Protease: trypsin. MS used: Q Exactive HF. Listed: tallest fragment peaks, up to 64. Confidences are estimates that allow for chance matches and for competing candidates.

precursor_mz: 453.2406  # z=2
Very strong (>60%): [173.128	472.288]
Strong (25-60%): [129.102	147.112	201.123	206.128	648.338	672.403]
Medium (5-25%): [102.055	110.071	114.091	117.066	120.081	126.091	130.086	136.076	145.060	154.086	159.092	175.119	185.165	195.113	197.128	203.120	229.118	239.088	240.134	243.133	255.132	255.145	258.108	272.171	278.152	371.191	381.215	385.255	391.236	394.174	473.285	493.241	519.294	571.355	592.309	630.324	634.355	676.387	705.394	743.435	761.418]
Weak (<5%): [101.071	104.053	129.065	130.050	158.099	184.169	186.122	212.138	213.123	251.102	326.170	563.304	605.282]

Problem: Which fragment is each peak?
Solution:
y1: 147.112
y2: 278.152
y3: 391.236
y4: 519.294
y5: 648.338
y6: 761.418
y6 2+: 381.215
b2: 145.060
y1-H2O: 129.102
y1-NH3: 130.086
y5-H2O: 630.324
b3-H2O: 240.134
a2: 117.066
internal LEQ: 371.191
immonium Q: 101.071
immonium E: 102.055
immonium M: 104.053

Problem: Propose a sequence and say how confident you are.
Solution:
1. GSLEQIMK, probability 99%

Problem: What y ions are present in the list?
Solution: y1, y2, y3, y4, y5 and y6.

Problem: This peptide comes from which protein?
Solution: Serine/threonine-protein kinase MARK1 (Mark1, Q8VHJ5), residues 300 to 307.

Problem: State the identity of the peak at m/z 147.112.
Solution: Assignment for m/z 147.112: y1, i.e. the last residue (K), charge 1+.

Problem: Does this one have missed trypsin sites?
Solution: Zero missed sites.